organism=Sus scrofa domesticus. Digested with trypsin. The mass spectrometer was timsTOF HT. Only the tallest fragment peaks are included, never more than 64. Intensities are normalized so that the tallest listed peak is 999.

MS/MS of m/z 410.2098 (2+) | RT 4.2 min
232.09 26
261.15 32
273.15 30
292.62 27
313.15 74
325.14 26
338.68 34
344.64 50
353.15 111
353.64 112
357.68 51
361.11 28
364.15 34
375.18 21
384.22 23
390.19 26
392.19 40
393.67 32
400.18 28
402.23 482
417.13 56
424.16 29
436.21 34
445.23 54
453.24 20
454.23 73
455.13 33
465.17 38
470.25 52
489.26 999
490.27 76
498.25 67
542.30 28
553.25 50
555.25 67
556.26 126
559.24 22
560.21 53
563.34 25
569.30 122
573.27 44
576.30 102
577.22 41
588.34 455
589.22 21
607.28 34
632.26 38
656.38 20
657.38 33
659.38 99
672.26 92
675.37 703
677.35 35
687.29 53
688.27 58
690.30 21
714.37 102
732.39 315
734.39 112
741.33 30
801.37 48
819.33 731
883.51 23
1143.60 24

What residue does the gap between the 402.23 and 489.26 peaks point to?
That is a gap of 87.03, so it matches serine (S) (residue mass 87.03).

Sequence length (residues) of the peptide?
It has 9 residues.

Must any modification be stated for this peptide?
No modifications to list.

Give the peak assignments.
232.09: b3
313.15: b4-H2O
384.22: y4-H2O
400.18: b5-H2O
402.23: y4
489.26: y5
588.34: y6
675.37: y7
714.37: y8-H2O
732.39: y8

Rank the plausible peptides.
SGSVSPGTK
Chance of being right: 0.99

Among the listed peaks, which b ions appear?
b3.

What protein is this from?
Fibrinogen alpha chain (A0A8D1JIP8), residues 482 to 490 (shared; other genes: 16).

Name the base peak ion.
The signal at m/z 489.26 is annotated y5: the last 5 residues (SPGTK), charge 1+.

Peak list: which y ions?
y4, y5, y6, y7 and y8.